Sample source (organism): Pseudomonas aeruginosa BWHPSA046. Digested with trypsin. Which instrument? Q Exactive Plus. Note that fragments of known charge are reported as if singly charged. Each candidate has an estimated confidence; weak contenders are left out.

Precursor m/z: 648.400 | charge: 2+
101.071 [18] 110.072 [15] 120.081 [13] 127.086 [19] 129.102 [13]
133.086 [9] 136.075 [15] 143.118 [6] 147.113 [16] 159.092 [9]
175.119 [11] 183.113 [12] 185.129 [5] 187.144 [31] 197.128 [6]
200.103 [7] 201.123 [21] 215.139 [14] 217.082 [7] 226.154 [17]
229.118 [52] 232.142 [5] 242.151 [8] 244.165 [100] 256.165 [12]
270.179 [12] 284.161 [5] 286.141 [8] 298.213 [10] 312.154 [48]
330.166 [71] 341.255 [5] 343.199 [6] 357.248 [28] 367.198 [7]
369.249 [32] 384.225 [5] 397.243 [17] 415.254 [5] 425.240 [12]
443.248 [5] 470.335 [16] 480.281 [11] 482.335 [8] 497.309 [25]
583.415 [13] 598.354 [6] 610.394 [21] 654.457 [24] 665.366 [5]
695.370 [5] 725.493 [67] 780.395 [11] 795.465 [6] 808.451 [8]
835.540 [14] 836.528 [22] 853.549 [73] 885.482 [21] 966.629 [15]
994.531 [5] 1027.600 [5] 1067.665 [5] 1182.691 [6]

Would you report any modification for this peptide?
No, none.

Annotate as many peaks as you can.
{"101.071": "Q immonium", "129.102": "y1-H2O", "147.113": "y1", "185.129": "AI internal", "187.144": "TL-CO internal", "197.128": "TL-H2O internal", "200.103": "QA internal", "201.123": "a2", "215.139": "TL internal", "217.082": "DT internal", "226.154": "y2-H2O", "229.118": "b2", "242.151": "LQ internal", "244.165": "y2", "256.165": "AAI internal", "298.213": "AIL internal", "312.154": "b3-H2O", "330.166": "b3", "343.199": "TLQ internal", "357.248": "y3", "369.249": "AAIL internal", "384.225": "LQAA internal", "415.254": "a4", "425.240": "b4-H2O", "443.248": "b4", "470.335": "y4", "583.415": "y5", "654.457": "y6", "695.370": "b7-H2O", "725.493": "y7", "808.451": "b8-H2O", "836.528": "y8-NH3", "853.549": "y8", "966.629": "y9", "1067.665": "y10", "1182.691": "y11"}

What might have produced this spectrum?
LDTLQAAILLPK
How sure: very high

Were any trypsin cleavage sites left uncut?
Zero.

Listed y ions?
y1, y2, y3, y4, y5, y6, y7, y8, y9, y10 and y11.

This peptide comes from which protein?
UDP-2-acetamido-2-deoxy-3-oxo-D-glucuronate aminotransferase (wbpE, Q9HZ76), residues 230 to 241.